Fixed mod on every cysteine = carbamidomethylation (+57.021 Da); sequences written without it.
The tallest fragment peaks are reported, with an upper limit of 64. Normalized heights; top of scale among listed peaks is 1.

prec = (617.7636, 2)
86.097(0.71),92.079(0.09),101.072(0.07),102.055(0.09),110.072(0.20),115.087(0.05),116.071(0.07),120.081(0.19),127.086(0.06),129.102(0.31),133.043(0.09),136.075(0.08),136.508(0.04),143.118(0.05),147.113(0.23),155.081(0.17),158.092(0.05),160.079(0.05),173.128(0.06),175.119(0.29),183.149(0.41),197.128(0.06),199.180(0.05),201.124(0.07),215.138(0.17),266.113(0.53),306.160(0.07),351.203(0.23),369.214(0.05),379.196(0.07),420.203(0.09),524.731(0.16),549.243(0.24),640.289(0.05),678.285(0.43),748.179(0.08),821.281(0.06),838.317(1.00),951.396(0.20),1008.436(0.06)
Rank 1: EGPLCEENMR
Estimated probability: 0.99
Other candidates: none
PTMs: only the fixed ones
Formula: C48H79N15O19S2
Monoisotopic mass: 1233.5118 Da
Cleavages seen: 8 of 9
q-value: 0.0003
Fragment matches:
| m/z | ion |
|---|---|
| 86.097 | imm. L/I |
| 102.055 | a1 |
| 127.086 | int GP-CO |
| 133.043 | imm. C(cam) |
| 155.081 | int GP |
| 158.092 | y1-NH3 |
| 175.119 | y1 |
| 266.113 | b3-H2O |
| 306.160 | y2 |
| 379.196 | b4-H2O |
| 420.203 | y3 |
| 524.731 | y8++ |
| 549.243 | y4 |
| 678.285 | y5 |
| 821.281 | y6-NH3 |
| 838.317 | y6 |
| 951.396 | y7 |

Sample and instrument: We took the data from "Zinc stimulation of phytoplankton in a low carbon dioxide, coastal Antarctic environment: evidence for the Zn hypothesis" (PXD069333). Experimental condition: organism: marine phytoplankton community (marine metagenome); material: seawater particulate biomass on GFF filter; setting: coastal Antarctic surface ocean, shipboard incubation. Enzyme: trypsin. Tandem mass spectra were obtained on Orbitrap Fusion.